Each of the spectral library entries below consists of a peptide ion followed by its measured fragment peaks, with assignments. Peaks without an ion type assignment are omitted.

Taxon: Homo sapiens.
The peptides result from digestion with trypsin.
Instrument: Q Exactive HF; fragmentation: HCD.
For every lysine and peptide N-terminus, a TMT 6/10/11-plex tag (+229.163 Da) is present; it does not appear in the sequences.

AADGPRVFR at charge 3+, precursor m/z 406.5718
[112.09, 12] immonium R-17,[120.08, 19] immonium F,[158.09, 7] y1-17,[175.12, 41] y1
[230.17, 100] cleaved tag,[273.21, 20] a1,[301.21, 11] b1,[322.19, 7] y2
[357.71, 13] y6-17^2+,[366.22, 94] y6^2+,[372.25, 13] b2,[399.23, 7] b6^2+
[421.26, 13] y3,[487.27, 38] b3,[544.30, 9] b4,[657.38, 7] y5-17
P(correct): 99%